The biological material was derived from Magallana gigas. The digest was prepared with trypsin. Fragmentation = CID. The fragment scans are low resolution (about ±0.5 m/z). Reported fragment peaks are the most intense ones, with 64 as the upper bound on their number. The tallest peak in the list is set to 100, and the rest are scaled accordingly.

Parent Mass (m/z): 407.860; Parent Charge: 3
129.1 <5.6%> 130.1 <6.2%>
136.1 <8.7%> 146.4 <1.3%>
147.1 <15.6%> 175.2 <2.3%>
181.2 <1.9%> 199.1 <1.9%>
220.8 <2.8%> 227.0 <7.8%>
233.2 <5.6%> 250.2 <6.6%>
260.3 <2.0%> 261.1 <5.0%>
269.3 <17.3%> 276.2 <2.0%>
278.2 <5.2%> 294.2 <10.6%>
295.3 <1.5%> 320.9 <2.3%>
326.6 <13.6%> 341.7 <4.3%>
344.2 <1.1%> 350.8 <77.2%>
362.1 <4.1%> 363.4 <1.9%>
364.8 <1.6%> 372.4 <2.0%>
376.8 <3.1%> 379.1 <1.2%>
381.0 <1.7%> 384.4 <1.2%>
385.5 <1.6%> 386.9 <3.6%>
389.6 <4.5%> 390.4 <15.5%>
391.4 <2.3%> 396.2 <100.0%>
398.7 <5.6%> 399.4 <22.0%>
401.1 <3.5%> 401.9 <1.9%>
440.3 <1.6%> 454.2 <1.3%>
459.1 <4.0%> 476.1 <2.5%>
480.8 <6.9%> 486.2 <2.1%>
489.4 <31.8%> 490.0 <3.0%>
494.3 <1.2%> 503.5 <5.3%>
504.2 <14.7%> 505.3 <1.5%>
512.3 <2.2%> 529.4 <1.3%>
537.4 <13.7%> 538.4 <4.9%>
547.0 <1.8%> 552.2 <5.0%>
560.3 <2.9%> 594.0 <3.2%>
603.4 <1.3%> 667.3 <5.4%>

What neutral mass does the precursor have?
That works out to 1220.558 Da: (m/z − 1.00728) × 3.

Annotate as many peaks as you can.
130.1 y1-NH3+; 136.1 imm. Y; 147.1 y1+; 227.0 b2-H2O+; 269.3 y4++; 326.6 y7+++; 350.8 y5++; 489.4 y7++; 504.2 b4-H2O+; 505.3 b4-H2O+ iso1; 537.4 y4+

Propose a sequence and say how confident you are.
EDYNYPHRK
ID confidence: confident

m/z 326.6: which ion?
m/z 326.6: y7+++, the last 7 residues (YNYPHRK), charge 3+.